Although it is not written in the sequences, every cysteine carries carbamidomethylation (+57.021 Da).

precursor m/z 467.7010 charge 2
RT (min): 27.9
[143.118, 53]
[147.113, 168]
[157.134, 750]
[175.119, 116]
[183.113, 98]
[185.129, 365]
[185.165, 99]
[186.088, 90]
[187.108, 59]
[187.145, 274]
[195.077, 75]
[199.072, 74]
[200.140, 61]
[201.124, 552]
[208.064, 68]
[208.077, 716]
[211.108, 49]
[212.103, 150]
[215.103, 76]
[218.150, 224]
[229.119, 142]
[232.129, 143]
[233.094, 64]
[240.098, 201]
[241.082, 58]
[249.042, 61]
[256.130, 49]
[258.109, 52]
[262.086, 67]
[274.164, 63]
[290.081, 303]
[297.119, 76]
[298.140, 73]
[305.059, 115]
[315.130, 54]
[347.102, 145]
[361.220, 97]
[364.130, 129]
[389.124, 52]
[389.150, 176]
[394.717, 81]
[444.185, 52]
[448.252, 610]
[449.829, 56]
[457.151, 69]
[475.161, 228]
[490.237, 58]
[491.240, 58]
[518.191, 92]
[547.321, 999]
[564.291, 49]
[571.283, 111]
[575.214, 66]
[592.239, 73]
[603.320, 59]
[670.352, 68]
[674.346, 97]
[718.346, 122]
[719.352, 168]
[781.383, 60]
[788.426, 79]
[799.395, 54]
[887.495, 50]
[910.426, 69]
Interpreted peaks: 201.124 = a2; 389.150 = b3; 232.129 = y2; 229.119 = b2; 518.191 = b4; 215.103 = y2-NH3; 575.214 = b5; 211.108 = b2-H2O
Match: DICEGQVN - moderate, 75%

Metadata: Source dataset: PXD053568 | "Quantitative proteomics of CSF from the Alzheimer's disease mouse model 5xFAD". Sample source (organism): Mus musculus. Conditions of this sample: material: cerebrospinal fluid. enzyme=trypsin. These are HCD spectra acquired on Q Exactive HF.